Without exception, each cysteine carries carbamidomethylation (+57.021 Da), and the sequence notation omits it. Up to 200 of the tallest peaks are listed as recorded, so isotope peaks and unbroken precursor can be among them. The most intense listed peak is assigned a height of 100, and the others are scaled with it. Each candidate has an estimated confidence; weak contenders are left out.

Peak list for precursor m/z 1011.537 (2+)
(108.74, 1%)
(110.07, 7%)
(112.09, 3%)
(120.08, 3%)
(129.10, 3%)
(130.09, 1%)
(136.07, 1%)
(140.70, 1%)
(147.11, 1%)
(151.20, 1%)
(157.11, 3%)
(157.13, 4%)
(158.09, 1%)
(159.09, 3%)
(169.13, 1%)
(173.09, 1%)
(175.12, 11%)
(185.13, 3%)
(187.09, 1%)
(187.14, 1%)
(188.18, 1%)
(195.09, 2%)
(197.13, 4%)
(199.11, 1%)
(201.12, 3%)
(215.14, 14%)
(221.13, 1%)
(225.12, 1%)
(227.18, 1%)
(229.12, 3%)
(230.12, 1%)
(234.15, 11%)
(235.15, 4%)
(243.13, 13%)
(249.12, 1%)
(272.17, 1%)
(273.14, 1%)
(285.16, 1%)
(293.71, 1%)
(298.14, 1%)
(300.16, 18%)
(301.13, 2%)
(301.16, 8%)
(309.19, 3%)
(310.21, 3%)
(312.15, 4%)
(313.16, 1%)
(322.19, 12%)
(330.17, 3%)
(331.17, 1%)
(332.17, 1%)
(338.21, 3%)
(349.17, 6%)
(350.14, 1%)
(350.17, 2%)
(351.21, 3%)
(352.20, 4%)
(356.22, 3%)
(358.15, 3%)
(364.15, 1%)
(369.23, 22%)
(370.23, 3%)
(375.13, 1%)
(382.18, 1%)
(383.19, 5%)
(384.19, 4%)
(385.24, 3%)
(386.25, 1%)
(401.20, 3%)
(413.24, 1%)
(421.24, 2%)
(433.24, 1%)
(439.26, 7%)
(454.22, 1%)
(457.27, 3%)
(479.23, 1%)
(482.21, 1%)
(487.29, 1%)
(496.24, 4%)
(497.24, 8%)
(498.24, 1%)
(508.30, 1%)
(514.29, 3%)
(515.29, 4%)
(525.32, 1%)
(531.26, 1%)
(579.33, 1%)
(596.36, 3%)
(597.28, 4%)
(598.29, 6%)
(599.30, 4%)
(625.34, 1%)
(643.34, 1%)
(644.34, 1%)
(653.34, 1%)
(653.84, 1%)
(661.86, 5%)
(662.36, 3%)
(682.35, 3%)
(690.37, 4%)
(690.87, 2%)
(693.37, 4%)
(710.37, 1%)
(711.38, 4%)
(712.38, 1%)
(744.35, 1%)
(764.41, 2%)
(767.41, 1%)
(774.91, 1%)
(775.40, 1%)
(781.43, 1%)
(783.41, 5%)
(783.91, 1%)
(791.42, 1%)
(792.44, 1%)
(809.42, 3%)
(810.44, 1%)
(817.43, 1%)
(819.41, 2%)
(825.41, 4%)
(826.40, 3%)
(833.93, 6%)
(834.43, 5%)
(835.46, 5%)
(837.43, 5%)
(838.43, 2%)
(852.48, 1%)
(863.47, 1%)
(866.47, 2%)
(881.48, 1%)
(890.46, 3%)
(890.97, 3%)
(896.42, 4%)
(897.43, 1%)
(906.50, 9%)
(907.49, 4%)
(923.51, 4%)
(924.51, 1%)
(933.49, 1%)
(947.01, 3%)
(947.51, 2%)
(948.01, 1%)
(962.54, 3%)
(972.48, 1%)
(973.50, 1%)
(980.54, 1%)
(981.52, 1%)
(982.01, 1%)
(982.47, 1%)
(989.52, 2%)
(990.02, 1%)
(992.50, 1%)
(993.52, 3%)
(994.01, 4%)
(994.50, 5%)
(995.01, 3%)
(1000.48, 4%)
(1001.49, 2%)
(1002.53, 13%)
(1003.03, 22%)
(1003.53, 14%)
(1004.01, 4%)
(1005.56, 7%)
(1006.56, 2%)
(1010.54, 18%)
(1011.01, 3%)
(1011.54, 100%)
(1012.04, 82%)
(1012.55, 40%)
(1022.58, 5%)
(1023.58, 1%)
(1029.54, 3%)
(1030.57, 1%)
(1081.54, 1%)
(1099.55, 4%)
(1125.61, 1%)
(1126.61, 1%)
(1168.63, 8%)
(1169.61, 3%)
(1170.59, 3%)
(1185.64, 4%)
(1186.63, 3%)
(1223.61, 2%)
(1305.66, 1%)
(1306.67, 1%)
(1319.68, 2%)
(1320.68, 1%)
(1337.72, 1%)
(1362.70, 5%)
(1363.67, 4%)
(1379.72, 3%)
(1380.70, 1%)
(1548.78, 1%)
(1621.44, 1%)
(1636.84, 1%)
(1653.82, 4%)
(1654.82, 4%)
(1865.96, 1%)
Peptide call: ELITWGHYVAAANARPPR (99%)
Chemical formula: C92H140N28O24; Monoisotopic mass: 2021.0595 Da; Intensity explained: 66%; Backbone bonds with an ion: 16 of 17
Marked peaks:
| m/z | ion |
|---|---|
| 175.12 | y_1 |
| 272.17 | y_2 |
| 369.23 | y_3 |
| 525.32 | y_4 |
| 596.36 | y_5 |
| 781.43 | y_7 |
| 852.48 | y_8 |
| 923.51 | y_9 |
| 1022.58 | y_10 |
| 1185.64 | y_11 |
| 661.86 | y_12^2 |
| 1379.72 | y_13 |
| 690.37 | y_13^2 |
| 783.41 | y_14^2 |
| 833.93 | y_15^2 |
| 890.46 | y_16^2 |
| 947.01 | y_17^2 |
| 243.13 | b_2 |
| 356.22 | b_3 |
| 457.27 | b_4 |
| 643.34 | b_5 |
| 837.43 | b_7 |
| 1000.48 | b_8 |
| 1099.55 | b_9 |
| 1170.59 | b_10 |
| 1653.82 | b_15 |
| 157.11 | y_1-H2O |
| 158.09 | y_1-NH3 |
| 351.21 | y_3-H2O |
| 352.20 | y_3-NH3 |
| 508.30 | y_4-NH3 |
| 579.33 | y_5-NH3 |
| 693.37 | y_6-NH3 |
| 764.41 | y_7-NH3 |
| 835.46 | y_8-NH3 |
| 906.50 | y_9-NH3 |
| 1005.56 | y_10-NH3 |
| 1168.63 | y_11-NH3 |
| 1305.66 | y_12-NH3 |
| 653.34 | y_12-NH3^2 |
| 1362.70 | y_13-NH3 |
| 1548.78 | y_14-NH3 |
| 825.41 | y_15-NH3^2 |
| 881.48 | y_16-H2O^2 |
| 225.12 | b_2-H2O |
| 338.21 | b_3-H2O |
| 439.26 | b_4-H2O |
| 625.34 | b_5-H2O |
| 682.35 | b_6-H2O |
| 819.41 | b_7-H2O |
| 982.47 | b_8-H2O |
| 1081.54 | b_9-H2O |
| 1223.61 | b_11-H2O |
| 1636.84 | b_15-NH3 |
| 215.14 | a_2 |
| 972.48 | a_8 |
| 1002.53 | p-H2O^2 |
| 1003.03 | p-NH3^2 |
| 1011.54 | p^2 |
| 195.09 | GH internal |
| 227.18 | LI internal |
| 273.14 | HY-CO internal |
| 301.13 | HY internal |
| 358.15 | GHY internal |
| 482.21 | TWGH internal |
| 110.07 | immonium H |
| 112.09 | immonium R-NH3 |
| 136.07 | immonium Y |
| 159.09 | immonium W |
| 370.23 | y_3 M+1 |
| 653.84 | y_12-NH3^2 M+1 |
| 662.36 | y_12^2 M+1 |
| 690.87 | y_13^2 M+1 |
| 783.91 | y_14^2 M+1 |
| 834.43 | y_15^2 M+1 |
| 890.97 | y_16^2 M+1 |
| 924.51 | y_9 M+1 |
| 947.51 | y_17^2 M+1 |
| 948.01 | y_17^2 M+2 |
| 1001.49 | b_8 M+1 |
| 1003.53 | p-NH3^2 M+1 |
| 1006.56 | y_10-NH3 M+1 |
| 1012.04 | p^2 M+1 |
| 1012.55 | p^2 M+2 |
| 1023.58 | y_10 M+1 |
| 1186.63 | y_11 M+1 |
| 1306.67 | y_12-NH3 M+1 |
| 1654.82 | b_15 M+1 |

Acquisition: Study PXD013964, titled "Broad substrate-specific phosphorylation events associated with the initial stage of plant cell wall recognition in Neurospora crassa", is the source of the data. The specimen is from Neurospora crassa. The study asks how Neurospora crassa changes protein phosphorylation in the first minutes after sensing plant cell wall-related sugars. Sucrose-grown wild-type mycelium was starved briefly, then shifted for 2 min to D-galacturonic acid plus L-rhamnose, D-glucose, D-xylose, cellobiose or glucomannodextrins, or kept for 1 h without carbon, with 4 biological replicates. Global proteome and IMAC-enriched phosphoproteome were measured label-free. Recorded for this sample: strain: FGSC 2489; genotype: wild type; medium: Vogel's salts, pre-grown on 2% sucrose; treatment: cellobiose; dose: 0.5%; time: 2 minute. The protein sample was treated with trypsin for digestion. Tandem mass spectra were obtained on Q Exactive.